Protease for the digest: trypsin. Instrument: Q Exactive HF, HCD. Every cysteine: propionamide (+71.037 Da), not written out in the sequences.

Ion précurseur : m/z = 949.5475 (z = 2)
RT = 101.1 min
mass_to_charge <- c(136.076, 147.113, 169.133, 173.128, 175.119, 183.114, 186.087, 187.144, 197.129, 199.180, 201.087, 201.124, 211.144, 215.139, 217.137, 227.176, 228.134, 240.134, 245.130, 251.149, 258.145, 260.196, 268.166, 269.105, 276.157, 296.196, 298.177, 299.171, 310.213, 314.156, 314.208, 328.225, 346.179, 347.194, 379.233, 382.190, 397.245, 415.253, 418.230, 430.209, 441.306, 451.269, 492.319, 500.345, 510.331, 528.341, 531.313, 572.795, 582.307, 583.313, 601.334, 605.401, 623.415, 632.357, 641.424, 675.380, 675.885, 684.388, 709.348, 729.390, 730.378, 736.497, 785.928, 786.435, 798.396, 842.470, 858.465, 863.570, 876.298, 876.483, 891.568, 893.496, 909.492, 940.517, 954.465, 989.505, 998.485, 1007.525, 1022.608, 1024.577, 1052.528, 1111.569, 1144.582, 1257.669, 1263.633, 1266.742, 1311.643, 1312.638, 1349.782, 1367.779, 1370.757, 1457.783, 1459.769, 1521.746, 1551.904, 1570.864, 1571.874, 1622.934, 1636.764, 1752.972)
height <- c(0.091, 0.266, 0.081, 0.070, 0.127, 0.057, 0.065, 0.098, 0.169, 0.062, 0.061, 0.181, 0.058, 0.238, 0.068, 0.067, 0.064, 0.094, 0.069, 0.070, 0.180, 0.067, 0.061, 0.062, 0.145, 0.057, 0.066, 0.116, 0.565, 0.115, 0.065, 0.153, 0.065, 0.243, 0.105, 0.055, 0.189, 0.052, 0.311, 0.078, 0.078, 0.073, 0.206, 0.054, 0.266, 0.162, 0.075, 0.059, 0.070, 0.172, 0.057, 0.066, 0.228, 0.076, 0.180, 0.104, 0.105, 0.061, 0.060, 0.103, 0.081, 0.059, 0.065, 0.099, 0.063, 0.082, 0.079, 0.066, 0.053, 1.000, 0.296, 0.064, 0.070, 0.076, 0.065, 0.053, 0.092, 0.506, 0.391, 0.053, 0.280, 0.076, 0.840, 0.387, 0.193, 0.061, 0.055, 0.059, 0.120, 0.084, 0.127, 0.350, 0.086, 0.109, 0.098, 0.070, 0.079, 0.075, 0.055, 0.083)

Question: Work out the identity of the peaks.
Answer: y1 +K at 147.113; y2 +E at 276.157; y3 +A at 347.194; y4 +A at 418.230; y5 +I at 531.313; y6 +T at 632.357; y8 +PF at 876.483; y9 +M at 1007.525; y10 +H at 1144.582; y10^2+ at 572.795; y11 +L at 1257.669; y12 +L at 1370.757; y13 +S at 1457.783; y13^2+ at 729.390; y14 +L at 1570.864; b2 +LT at 215.139; b3 +L at 328.225; b4 +L at 441.306; b5 +S at 528.341; b6 +L at 641.424; b8 +LH at 891.568; b9 +M at 1022.608; b12 +PFT at 1367.779; b12^2+ at 684.388; b14 +IA at 1551.904; b15 +A at 1622.934; y2-H2O at 258.145; y8-H2O at 858.465; y9-H2O at 989.505; b2-H2O at 197.129; b3-H2O at 310.213; b5-H2O at 510.331; b6-H2O at 623.415; b7-H2O at 736.497; b12-H2O^2+ at 675.380; a2 at 187.144; a5 at 500.345; a8 at 863.570; internal-LS-CO at 173.128; internal-LS-H2O at 183.114; internal-LL-CO at 199.180; internal-AE at 201.087; internal-LS at 201.124; internal-LL at 227.176; internal-PF at 245.130; internal-LH at 251.149; internal-HM at 269.105; internal-LLS-H2O at 296.196; internal-LLS at 314.208; internal-PFT at 346.179; internal-LHM at 382.190; internal-TLLS at 415.253; internal-SLLH at 451.269; internal-PFTIAA at 601.334; b12-H2O^2+ iso1 at 675.885; y14 iso1 at 1571.874

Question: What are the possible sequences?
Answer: LTLLSLLHMPFTIAAEK
Certainty: 99%

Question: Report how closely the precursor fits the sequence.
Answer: Theoretical m/z = 949.5446, thus error = +3.0 ppm.

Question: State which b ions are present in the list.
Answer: b2, b3, b4, b5, b6, b8, b9, b12, b14 and b15.